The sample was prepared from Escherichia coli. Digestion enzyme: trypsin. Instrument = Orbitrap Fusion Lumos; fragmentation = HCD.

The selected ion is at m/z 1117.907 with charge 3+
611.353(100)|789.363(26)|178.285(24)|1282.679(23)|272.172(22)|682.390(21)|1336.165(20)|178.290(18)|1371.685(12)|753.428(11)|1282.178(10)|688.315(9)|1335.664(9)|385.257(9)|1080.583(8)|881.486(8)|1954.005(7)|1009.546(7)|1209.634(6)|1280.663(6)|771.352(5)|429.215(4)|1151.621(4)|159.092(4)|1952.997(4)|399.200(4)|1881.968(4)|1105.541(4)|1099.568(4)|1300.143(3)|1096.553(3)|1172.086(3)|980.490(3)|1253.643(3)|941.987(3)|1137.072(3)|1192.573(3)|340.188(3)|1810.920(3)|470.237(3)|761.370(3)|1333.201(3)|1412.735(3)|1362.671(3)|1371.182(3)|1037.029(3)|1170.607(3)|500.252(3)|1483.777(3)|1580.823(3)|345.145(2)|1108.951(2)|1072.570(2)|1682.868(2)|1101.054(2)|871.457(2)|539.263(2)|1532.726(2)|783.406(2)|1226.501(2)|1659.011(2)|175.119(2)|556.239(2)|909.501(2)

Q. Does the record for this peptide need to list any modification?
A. No modifications to list.

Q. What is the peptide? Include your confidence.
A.
* ELWAGMTPPLLSSFEIDALEAAQQAAPELPR	99%

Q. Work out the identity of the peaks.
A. 611.353 = y5, 789.363 = b7, 1282.679 = y24 2+ iso1, 272.172 = y2, 682.390 = y6, 753.428 = y7, 1282.178 = y24 2+, 688.315 = b6, 385.257 = y3, 1080.583 = y10, 881.486 = y8, 1009.546 = y9, 1209.634 = b11, 1280.663 = y12, 771.352 = b7-H2O, 429.215 = b3, 1151.621 = y11, 159.092 = Imm-W, 399.200 = internal AAQQ, 1096.553 = b10, 340.188 = internal PEL, 761.370 = a7, 500.252 = b4, 539.263 = b5-H2O, 175.119 = y1

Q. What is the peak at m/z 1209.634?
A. Peak at m/z 1209.634, assigned b11: the first 11 residues (ELWAGMTPPLL), charge 1+.

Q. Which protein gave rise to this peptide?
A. Glycerophosphodiester phosphodiesterase, cytoplasmic (ugpQ, P10908), residues 135 to 165.

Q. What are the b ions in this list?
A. b3, b4, b6, b7, b10 and b11.